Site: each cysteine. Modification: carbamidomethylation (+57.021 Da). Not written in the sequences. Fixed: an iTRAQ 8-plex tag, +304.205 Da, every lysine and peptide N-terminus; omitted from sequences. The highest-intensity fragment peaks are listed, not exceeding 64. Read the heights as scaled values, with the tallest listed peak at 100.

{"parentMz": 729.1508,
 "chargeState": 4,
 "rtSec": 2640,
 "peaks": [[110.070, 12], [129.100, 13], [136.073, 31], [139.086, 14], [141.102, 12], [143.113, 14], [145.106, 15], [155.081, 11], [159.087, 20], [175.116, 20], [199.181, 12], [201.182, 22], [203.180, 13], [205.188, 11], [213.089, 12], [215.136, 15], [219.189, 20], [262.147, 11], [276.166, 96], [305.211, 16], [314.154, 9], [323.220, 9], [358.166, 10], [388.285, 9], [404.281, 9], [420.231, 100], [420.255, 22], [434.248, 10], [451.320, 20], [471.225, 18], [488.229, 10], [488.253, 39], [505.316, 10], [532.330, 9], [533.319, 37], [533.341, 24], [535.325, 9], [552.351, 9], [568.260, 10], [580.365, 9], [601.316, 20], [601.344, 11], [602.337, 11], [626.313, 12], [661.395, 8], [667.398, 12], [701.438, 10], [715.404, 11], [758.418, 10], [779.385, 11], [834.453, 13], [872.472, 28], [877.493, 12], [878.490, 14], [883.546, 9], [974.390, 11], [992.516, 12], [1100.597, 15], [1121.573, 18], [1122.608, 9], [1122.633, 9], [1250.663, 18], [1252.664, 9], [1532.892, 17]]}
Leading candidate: DIPAGNLDKFIEDYLLPDTR, 99%
Modifications: only the fixed ones; Formula: C118[13C]14H209N31[15N]2O40; Calculated mass: 2912.5745 Da; Precursor mass error: -0.1 ppm; Explained intensity: 38%; Protein's organism: Felis catus; Observed mass: 2912.574 Da
Ion assignments: {"175.116": "y1", "276.166": "y2", "305.211": "cleaved tag", "420.231": "b1", "471.225": "y4-NH3", "488.253": "y4", "533.319": "b2", "872.472": "b6", "877.493": "y7", "992.516": "y8", "1100.597": "b8", "1532.892": "b9"}

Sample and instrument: The sample was prepared from Felis catus. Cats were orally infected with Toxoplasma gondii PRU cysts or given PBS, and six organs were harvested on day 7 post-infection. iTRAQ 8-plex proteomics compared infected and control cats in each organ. Recorded for this sample: time: 7 days post-infection. enzyme=trypsin. Acquired on TripleTOF 5600.